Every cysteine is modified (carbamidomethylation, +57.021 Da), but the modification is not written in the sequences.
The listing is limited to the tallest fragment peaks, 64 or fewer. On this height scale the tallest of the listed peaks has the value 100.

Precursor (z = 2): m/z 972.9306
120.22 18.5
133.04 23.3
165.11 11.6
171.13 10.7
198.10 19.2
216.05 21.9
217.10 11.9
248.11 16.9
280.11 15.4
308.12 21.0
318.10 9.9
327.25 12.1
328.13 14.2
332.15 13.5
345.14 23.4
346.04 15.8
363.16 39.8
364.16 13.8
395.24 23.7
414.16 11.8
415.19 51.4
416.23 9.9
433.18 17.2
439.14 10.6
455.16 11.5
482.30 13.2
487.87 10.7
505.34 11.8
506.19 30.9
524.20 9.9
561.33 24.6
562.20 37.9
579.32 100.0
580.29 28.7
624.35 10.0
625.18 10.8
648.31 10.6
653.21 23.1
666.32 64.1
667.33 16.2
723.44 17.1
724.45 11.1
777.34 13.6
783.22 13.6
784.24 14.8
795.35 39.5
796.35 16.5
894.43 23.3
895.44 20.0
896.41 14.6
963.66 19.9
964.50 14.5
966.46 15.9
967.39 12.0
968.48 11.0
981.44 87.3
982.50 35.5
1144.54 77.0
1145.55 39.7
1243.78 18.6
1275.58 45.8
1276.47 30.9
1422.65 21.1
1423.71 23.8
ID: QSFCFMYSVESPSFTK
Confidence: 0.99
PTMs: only the fixed ones; Formula: C88H125N19O27S2; Monoisotopic mass: 1943.8434 Da; Mass error: +1.7 ppm; Share of listed intensity explained: 62%; Bonds covered: 13 of 15; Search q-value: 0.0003; Protein match: Tocopherol cyclase (LOC101263925, A0A3Q7HS19); Organism: Solanum lycopersicum; Measured neutral mass: 1943.847 Da; Order not fixed by the main ion series: Q1-S2, T15-K16
Fragment assignments:
120.22 18.5 [?]
133.04 23.3 [?]
165.11 11.6 [?]
171.13 10.7 [?]
198.10 19.2 [b2-H2O]
216.05 21.9 [b2]
217.10 11.9 [?]
248.11 16.9 [y2]
280.11 15.4 [?]
308.12 21.0 [?]
318.10 9.9 [?]
327.25 12.1 [?]
328.13 14.2 [?]
332.15 13.5 [?]
345.14 23.4 [b3-H2O]
346.04 15.8 [?]
363.16 39.8 [b3]
364.16 13.8 [b3 M+1]
395.24 23.7 [y3]
414.16 11.8 [?]
415.19 51.4 [?]
416.23 9.9 [?]
433.18 17.2 [?]
439.14 10.6 [?]
455.16 11.5 [?]
482.30 13.2 [y4]
487.87 10.7 [?]
505.34 11.8 [?]
506.19 30.9 [b4-NH3]
524.20 9.9 [?]
561.33 24.6 [y5-H2O]
562.20 37.9 [?]
579.32 100.0 [y5]
580.29 28.7 [y5 M+1]
624.35 10.0 [?]
625.18 10.8 [?]
648.31 10.6 [y6-H2O]
653.21 23.1 [b5-NH3]
666.32 64.1 [y6]
667.33 16.2 [y6 M+1]
723.44 17.1 [?]
724.45 11.1 [?]
777.34 13.6 [y7-H2O]
783.22 13.6 [b6-H2O]
784.24 14.8 [b6-NH3]
795.35 39.5 [y7]
796.35 16.5 [y7 M+1]
894.43 23.3 [y8]
895.44 20.0 [?]
896.41 14.6 [?]
963.66 19.9 [?]
964.50 14.5 [?]
966.46 15.9 [?]
967.39 12.0 [?]
968.48 11.0 [?]
981.44 87.3 [y9]
982.50 35.5 [y9 M+1]
1144.54 77.0 [y10]
1145.55 39.7 [y10 M+1]
1243.78 18.6 [?]
1275.58 45.8 [y11]
1276.47 30.9 [y11 M+1]
1422.65 21.1 [y12]
1423.71 23.8 [?]

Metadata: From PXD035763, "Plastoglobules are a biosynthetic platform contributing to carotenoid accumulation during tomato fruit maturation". Species sampled: Solanum lycopersicum. Plastoglobules isolated by sucrose gradient flotation, acetone precipitated, miST digestion with LysC/trypsin, SCX cleanup, nanoLC-MS/MS on Orbitrap Exploris 480. Sample details: strain: Micro-Tom; material: fruit plastoglobules. The peptides come from proteins digested with trypsin. Tandem mass spectra were obtained on Orbitrap Exploris 480. Expect fragment mass errors of up to 0.5 m/z.